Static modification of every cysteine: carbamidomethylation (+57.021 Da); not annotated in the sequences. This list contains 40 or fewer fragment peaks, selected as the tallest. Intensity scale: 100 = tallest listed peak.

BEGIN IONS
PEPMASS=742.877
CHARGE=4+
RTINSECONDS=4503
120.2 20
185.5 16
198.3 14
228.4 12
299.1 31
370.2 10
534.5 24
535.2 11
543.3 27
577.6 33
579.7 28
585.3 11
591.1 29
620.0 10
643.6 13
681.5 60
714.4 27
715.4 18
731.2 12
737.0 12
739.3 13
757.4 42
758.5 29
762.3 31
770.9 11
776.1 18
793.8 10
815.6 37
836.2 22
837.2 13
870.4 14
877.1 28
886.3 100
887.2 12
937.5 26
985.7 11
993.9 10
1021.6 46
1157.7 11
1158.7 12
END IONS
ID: ARMPSVDINTITFDTGSFTVTPDQAKR (confidence 90%)
Chemical formula: C128H206N36O43S | Calculated monoisotopic mass: 2967.4760 Da | Intensity explained: 39% | Bonds covered: 7 of 26 | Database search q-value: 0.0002 | Order not fixed by the main ion series: A1-S5, V6-D7, N9-I11, T12-F13, D14-V20, P22-R27
What each peak is: 120.2 -> F immonium, 543.3 -> b5, 591.1 -> y16^3 or b11-H2O^2, 714.4 -> y6, 757.4 -> b7, 762.3 -> y14^2, 815.6 -> y7, 870.4 -> b8, 877.1 -> y16-H2O^2, 886.3 -> y16^2

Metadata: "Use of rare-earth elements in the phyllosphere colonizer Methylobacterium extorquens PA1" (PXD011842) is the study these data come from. In terms of species, the sample is from Methylorubrum extorquens PA1. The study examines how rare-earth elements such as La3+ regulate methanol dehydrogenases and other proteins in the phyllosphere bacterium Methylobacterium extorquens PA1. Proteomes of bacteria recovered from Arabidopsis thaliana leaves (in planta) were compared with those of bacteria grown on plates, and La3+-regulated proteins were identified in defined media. Conditions of this sample: strain: PA1; material: bacterial cells; setting: in planta (Arabidopsis thaliana phyllosphere). The peptides result from digestion with trypsin. MS2 spectra: HCD, acquired on Orbitrap Fusion. Fragments were measured at unit resolution, so match them within 0.5 m/z.